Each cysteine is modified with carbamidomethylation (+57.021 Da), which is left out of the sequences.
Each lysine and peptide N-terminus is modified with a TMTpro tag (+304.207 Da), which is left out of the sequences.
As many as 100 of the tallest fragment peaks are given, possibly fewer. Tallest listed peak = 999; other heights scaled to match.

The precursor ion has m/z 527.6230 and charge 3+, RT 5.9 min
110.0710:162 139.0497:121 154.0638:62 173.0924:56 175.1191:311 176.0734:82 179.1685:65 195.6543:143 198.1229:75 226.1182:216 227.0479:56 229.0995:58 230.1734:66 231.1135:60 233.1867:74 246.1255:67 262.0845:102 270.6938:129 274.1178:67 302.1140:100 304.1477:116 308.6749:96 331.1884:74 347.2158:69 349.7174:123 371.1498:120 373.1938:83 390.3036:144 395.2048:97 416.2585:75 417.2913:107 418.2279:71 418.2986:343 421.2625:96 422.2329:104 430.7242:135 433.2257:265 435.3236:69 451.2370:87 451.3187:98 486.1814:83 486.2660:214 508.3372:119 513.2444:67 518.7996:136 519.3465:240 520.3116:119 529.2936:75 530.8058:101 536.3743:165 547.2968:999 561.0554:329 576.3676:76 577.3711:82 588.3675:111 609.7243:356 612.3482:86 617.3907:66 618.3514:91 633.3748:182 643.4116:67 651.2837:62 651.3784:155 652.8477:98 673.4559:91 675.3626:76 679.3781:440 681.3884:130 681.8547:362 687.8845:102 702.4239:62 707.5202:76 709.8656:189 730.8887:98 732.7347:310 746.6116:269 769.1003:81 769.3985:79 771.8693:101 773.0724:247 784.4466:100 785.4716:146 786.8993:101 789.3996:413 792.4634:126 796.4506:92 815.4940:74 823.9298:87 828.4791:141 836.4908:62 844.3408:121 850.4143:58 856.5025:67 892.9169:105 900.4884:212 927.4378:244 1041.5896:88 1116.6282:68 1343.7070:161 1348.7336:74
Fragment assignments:
| m/z | ion |
|---|---|
| 547.2968 | y4 |
| 679.3781 | b3 |
| 789.3996 | y6 |
| 418.2986 | b1 |
| 175.1191 | y1 |
| 519.3465 | b2 |
| 651.3784 | a3 |
| 390.3036 | a1 |
| 792.4634 | b4 |
| 395.2048 | y6^2 |
| 675.3626 | y5 |
Hits: {"LTCINQPQFR": "confident"}
Molecular formula: C63[13C]7H114N18[15N]2O19S
Calculated mass: 1579.8465 Da
Intensity explained: 24%
Bonds covered: 7 of 9
Measured neutral mass: 1579.847 Da
Specificity: one end was not made by the enzyme
Stretches of unproven order: P7-F9

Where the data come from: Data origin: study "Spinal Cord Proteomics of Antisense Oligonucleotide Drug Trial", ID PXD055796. Taxon: Homo sapiens. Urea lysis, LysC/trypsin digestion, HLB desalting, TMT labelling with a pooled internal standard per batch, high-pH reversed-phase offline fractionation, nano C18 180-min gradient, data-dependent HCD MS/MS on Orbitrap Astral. Conditions of this sample: run type: fraction series; material: spinal cord tissue; extract: high-pH reversed-phase peptide fraction; fraction: 06. Digest: trypsin. Fragmentation by HCD; spectra measured on Orbitrap Astral.